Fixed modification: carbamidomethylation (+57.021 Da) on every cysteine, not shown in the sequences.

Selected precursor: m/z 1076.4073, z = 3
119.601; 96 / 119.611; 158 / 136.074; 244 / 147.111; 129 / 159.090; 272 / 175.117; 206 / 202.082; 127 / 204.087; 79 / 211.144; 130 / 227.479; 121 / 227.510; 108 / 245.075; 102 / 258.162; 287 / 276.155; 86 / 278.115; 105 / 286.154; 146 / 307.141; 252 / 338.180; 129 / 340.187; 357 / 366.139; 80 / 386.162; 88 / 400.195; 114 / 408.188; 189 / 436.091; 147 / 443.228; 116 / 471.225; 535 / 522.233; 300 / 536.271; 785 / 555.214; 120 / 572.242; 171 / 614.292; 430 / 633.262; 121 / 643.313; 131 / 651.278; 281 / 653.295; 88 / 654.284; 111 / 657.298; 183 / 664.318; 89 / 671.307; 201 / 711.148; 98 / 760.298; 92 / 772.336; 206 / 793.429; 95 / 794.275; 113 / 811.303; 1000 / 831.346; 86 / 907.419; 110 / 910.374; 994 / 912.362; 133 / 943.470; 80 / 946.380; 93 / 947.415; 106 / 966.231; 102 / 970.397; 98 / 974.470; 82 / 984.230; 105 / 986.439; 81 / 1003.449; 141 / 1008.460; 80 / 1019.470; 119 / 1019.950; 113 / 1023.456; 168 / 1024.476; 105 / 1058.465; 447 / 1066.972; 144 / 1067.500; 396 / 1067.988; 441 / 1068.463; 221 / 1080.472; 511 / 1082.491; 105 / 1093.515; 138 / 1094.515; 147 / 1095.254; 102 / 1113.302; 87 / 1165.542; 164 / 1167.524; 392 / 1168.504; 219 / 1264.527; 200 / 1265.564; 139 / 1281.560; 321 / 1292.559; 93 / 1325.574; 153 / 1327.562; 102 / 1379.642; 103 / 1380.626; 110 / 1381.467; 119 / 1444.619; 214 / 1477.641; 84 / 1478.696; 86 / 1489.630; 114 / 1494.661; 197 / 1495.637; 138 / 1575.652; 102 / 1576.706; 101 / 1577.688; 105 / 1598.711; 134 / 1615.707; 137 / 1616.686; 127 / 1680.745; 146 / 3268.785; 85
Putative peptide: WVNDGVCDCCDGTDEYNSGIVCENTCK (0.99)
Molecular formula: C127H191N37O52S5 | Matched intensity: 40% | Backbone bonds with an ion: 19 of 26 | Species: Bos taurus | Measured neutral mass: 3226.200 Da | Residues whose order the peaks leave open: W1-V2, D4-G5, C9-D11, G12-E15
Assigned peaks: {"136.07": "imm Y", "147.11": "y1", "159.09": "imm W", "258.16": "a2", "286.15": "b2", "307.14": "y2", "400.20": "b3", "408.19": "y3", "436.09": "CDC internal", "522.23": "y4", "555.21": "b5-NH3", "572.24": "b5", "633.26": "y5-H2O", "651.28": "y5", "653.30": "b6-H2O", "654.28": "b6-NH3", "671.31": "b6", "794.28": "y6-NH3", "811.30": "y6", "831.35": "b7", "910.37": "y7", "946.38": "b8", "1023.46": "y8", "1080.47": "y9", "1167.52": "y10", "1264.53": "y11-NH3", "1281.56": "y11", "1381.47": "b11", "1444.62": "y12"}

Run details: Organism: Bos taurus. Conditions of this sample: strain: Holstein; material: rumen epithelium. Digestion enzyme: trypsin. Note that the data were acquired on Q Exactive HF with HCD fragmentation.